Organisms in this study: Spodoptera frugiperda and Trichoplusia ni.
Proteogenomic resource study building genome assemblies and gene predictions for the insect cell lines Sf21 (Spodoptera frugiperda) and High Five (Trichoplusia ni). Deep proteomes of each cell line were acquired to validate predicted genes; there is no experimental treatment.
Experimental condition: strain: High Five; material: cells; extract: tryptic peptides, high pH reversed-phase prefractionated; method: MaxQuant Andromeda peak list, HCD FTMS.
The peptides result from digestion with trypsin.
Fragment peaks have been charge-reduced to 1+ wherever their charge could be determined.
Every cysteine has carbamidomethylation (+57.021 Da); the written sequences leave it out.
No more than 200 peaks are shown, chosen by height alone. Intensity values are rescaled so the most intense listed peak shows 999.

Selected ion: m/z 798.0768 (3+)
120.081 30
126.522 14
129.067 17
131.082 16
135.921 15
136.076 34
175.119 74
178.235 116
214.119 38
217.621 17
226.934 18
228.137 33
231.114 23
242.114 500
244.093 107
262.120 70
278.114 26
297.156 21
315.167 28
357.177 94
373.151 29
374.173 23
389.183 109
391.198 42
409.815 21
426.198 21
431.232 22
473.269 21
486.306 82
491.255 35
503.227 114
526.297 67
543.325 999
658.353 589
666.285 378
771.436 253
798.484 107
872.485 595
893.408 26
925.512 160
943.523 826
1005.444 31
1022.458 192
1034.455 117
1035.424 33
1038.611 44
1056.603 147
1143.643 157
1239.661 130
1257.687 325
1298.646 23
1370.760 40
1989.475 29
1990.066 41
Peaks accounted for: y(1) +R at 175.119, y(4) +PIT at 486.306, y(5) +G at 543.325, y(6) +D at 658.353, y(7) +I at 771.436, y(8) +T at 872.485, y(9) +A at 943.523, y(10) +L at 1056.603, y(11) +S at 1143.643, y(12) +N at 1257.687, y(13) +I at 1370.760, b(2) +(ac)-AQ at 242.114, b(3) +F at 389.183, b(4) +N at 503.227, b(5) +Y at 666.285, b(7) +LN at 893.408, b(8) +E at 1022.458, y(5)-NH3 at 526.297, y(9)-H2O at 925.512, y(10)-H2O at 1038.611, y(12)-H2O at 1239.661, b(8)-NH3 at 1005.444, a(2) at 214.119, int LN at 228.137, int NE at 244.093, int FN at 262.120, int NY at 278.114, int INS-H2O at 297.156, int INS at 315.167, int LNE at 357.177, int NYL at 391.198, immonium F at 120.081, immonium Y at 136.076
Assignment: (ac)-AQFNYLNEINSLATIDGPITR
Certainty: high, 99%
Alternatives: none
PTMs: acetylation on the N-terminus | Theoretical neutral mass: 2391.2070 Da | Precursor error: +0.6 ppm | Share of listed intensity explained: 89% | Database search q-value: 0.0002 | Protein: Cell division cycle protein 20 homolog (LOC113498018, A0A7E5VZI4)